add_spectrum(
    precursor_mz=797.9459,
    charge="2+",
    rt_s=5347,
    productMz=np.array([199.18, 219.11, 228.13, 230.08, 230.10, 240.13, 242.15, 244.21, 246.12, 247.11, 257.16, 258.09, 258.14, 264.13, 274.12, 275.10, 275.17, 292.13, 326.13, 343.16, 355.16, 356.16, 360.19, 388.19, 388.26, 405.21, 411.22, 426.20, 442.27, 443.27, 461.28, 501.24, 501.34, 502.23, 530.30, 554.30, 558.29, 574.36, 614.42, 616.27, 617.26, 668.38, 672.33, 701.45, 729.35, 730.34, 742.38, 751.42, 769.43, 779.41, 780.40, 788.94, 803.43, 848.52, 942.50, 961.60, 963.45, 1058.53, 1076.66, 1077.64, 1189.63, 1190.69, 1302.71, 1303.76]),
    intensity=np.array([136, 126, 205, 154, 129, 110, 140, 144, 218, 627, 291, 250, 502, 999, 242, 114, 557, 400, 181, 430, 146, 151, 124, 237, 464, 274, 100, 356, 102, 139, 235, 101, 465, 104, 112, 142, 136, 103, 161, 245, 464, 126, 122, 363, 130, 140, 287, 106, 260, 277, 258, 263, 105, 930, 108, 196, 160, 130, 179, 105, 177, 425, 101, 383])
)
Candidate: QYLNDIFSILIQK [near certain, 99%]
Modified residues: none
Formula: C75H119N17O21
Monoisotopic mass: 1593.8766 Da
Error: +0.4 ppm
Explained intensity: 65%
Cleavages seen: 9 of 12
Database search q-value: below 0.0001
Measured neutral mass: 1593.877 Da
Fragment assignments:
internal LN: 228.13
internal ND: 230.08
internal IQ: 242.15
y2-H2O+: 257.16
y2-NH3+: 258.14
a2+: 264.13
b2-H2O+: 274.12
b2-NH3+: 275.10
y2+: 275.17
b2+: 292.13
internal LND: 343.16
b3-NH3+: 388.19
y3+: 388.26
b3+: 405.21
internal IFSI: 461.28
b4-H2O+: 501.24
y4+: 501.34
b4-NH3+: 502.23
y9-NH3++: 530.30
y5+: 614.42
b5-H2O+: 616.27
b5-NH3+: 617.26
y6+: 701.45
b6-H2O+: 729.35
b6-NH3+: 730.34
prec-H2O++: 788.94
y7+: 848.52
y8+: 961.60
b8-H2O+: 963.45
b10-H2O+: 1189.63
y10+: 1190.69
b11-H2O+: 1302.71
y11+: 1303.76

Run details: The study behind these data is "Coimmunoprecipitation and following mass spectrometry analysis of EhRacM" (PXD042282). The sample under study is from Entamoeba histolytica HM-1:IMSS. Conditions of this sample: strain: HM-1:IMSS; material: trophozoites; genotype: empty vector (pEhEx-HA mock); treatment: DSP crosslinking; medium: BIS medium; extract: anti-HA co-immunoprecipitation eluate. The digest was prepared with trypsin. Acquired on Orbitrap Fusion Lumos.